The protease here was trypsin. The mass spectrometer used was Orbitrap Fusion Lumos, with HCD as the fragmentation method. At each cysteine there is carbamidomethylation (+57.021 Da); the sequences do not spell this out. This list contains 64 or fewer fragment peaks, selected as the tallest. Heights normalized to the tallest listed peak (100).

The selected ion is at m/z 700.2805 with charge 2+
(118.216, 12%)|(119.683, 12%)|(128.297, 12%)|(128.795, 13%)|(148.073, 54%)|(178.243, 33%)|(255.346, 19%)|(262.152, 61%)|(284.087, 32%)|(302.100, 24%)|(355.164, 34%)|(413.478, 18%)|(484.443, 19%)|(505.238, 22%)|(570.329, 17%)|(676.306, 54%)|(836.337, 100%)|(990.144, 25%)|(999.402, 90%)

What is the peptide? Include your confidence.
EGDVYCGNAGDSR (0.99)

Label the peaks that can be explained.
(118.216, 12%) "?"|(119.683, 12%) "?"|(128.297, 12%) "?"|(128.795, 13%) "?"|(148.073, 54%) "?"|(178.243, 33%) "?"|(255.346, 19%) "?"|(262.152, 61%) "y2"|(284.087, 32%) "b3-H2O"|(302.100, 24%) "b3"|(355.164, 34%) "?"|(413.478, 18%) "?"|(484.443, 19%) "?"|(505.238, 22%) "y5"|(570.329, 17%) "?"|(676.306, 54%) "y7"|(836.337, 100%) "y8"|(990.144, 25%) "?"|(999.402, 90%) "y9"

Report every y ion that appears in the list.
y2, y5, y7, y8 and y9.

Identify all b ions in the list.
b3.

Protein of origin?
Probable protein phosphatase 2C T23F11.1 (ppm-2, P49596), residues 126 to 138.